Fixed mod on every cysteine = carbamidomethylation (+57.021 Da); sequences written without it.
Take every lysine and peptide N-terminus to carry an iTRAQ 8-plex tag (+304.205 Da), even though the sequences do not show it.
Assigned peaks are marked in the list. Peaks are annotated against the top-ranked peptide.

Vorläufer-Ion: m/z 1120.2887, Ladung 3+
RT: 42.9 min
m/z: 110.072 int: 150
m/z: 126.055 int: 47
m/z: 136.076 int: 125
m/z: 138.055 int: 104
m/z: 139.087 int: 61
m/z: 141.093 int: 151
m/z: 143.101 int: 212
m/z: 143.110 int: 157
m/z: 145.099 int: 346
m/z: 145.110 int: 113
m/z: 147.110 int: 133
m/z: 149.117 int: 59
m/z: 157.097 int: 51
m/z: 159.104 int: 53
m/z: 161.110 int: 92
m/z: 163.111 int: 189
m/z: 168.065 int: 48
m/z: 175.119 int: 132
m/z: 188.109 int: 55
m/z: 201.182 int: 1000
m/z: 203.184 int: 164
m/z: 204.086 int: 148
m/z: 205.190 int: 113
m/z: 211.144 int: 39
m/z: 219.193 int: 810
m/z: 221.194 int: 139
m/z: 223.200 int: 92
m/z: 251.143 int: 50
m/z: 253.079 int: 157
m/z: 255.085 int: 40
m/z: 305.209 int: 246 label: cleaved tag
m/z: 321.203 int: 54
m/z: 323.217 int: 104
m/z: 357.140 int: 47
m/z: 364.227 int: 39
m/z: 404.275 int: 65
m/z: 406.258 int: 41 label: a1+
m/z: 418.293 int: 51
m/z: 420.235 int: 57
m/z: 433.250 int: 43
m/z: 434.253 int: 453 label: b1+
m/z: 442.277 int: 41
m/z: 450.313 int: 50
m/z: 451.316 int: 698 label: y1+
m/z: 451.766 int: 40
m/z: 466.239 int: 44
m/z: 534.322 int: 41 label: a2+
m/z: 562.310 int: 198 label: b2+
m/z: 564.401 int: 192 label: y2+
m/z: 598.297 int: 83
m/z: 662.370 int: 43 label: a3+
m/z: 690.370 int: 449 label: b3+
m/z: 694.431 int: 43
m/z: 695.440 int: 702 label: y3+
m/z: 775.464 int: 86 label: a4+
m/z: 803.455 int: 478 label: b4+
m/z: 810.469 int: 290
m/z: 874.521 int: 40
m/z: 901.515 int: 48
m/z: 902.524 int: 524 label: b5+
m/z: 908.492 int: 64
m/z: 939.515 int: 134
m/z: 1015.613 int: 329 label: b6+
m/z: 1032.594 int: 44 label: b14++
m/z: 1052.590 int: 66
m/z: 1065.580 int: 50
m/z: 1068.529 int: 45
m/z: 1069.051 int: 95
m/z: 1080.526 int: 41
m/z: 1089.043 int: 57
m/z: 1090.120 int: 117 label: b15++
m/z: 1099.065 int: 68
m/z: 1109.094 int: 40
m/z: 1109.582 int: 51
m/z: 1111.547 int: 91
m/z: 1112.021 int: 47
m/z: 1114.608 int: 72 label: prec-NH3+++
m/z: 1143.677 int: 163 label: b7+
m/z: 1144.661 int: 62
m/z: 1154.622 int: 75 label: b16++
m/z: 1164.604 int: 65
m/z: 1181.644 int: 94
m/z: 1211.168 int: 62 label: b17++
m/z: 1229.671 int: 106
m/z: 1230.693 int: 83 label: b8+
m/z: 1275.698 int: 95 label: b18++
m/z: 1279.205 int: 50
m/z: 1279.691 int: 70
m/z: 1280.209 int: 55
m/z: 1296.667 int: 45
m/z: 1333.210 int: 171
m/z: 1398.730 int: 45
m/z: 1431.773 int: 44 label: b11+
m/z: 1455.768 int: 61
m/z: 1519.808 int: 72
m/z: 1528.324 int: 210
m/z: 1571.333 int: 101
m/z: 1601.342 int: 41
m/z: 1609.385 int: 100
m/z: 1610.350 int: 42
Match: EQQIVIQSSGGLSKDEIENMIK
Estimated probability: 99%
Modifications: only the fixed ones | Intensity explained: 38% | Bonds covered: 17 of 21 | Stretches of unproven order: S9-G11, L12-K14

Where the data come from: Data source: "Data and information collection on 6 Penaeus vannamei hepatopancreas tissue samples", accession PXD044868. The sample derives from Penaeus vannamei. Digested with trypsin. Mass spectrometer used: Q Exactive HF.